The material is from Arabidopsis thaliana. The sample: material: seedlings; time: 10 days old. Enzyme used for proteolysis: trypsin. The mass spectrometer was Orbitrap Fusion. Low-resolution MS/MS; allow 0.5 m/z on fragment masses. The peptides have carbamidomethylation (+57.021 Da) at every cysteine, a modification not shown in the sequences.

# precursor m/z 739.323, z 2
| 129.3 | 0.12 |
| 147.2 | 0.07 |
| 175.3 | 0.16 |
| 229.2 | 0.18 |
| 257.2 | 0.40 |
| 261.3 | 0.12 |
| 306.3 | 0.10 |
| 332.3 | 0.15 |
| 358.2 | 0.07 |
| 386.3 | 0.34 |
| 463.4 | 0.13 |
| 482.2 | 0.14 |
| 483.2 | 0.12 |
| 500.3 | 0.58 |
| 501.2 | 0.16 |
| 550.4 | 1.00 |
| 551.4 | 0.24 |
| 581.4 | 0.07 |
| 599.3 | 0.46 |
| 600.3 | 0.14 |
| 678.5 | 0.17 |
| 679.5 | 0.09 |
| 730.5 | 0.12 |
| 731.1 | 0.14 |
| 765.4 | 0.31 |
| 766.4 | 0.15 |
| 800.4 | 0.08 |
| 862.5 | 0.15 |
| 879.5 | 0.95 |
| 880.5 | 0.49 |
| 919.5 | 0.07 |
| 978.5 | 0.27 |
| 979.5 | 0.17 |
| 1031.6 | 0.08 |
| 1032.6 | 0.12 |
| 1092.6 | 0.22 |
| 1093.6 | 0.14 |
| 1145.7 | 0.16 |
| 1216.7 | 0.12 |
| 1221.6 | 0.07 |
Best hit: (+26.02)-DDENVNSQPFMR
Confidence in the match: highly likely, 85%
Calculated mass: 1476.6303 Da; Cleavages seen: 9 of 11; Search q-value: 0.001; Precursor neutral mass: 1476.631 Da; Stretches of unproven order: D1-D2, P9-F10
Peak identities: y1 (175.3) | a2 (229.2) | b2 (257.2) | y2 (306.3) | a3 (358.2) | b3 (386.3) | b4-H2O (482.2) | b4 (500.3) | b4 isotope (501.2) | y4 (550.4) | y4 isotope (551.4) | b5-H2O (581.4) | b5 (599.3) | b5 isotope (600.3) | y5 (678.5) | y5 isotope (679.5) | p-H2O 2+ (730.5) | y6 (765.4) | y6 isotope (766.4) | b7 (800.4) | y7-NH3 (862.5) | y7 (879.5) | y7 isotope (880.5) | y8 (978.5) | y8 isotope (979.5) | y9 (1092.6) | y9 isotope (1093.6) | y10 (1221.6)